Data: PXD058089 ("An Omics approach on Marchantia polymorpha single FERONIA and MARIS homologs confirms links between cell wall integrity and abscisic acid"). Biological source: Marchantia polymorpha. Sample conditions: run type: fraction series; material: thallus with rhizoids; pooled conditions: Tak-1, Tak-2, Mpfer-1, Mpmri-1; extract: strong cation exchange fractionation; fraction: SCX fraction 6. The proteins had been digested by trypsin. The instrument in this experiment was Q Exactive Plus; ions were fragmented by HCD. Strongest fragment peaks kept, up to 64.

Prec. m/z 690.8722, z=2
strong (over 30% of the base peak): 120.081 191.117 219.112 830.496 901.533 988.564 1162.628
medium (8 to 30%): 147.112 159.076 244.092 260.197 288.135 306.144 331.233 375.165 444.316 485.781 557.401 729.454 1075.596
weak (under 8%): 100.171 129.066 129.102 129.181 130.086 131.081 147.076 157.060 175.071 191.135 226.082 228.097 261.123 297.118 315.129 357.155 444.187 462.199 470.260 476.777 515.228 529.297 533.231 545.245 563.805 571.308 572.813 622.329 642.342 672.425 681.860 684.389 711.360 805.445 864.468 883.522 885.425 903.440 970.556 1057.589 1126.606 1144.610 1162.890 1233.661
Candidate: FASSSATGDILAIK [secure]
Elemental formula: C61H101N15O21; Share of listed intensity explained: 86%; Source protein: Photosystem I reaction center subunit VI, chloroplastic (AXG93_1838s1400, A0A176WF41); Protein positions: 114-127; Taxon: Marchantia polymorpha; Observed mass: 1379.730 Da; Specificity: one end was not made by the enzyme; Residues whose order the peaks leave open: none
Fragment matches: imm. F 120.08 | y1-18 129.10 | y1-17 130.09 | internal AS-28 131.08 | internal SS-28 147.08 | y1 147.11 | internal SS-18 157.06 | internal AS 159.08 | internal SS 175.07 | a2 191.12 | b2 219.11 | y2 260.20 | b3-18 288.14 | b3 306.14 | y3 331.23 | b4-18 375.17 | y4 444.32 | b5-18 462.20 | y10-18^2 485.78 | y11-18^2 529.30 | b6-18 533.23 | y5 557.40 | y12-18^2 572.81 | y6 672.43 | precursor-18^2 681.86 | y7 729.45 | y8 830.50 | y9-18 883.52 | y9 901.53 | y10-18 970.56 | y10 988.56 | y11-18 1057.59 | y11 1075.60 | y12-18 1144.61 | y12 1162.63 | y13 1233.66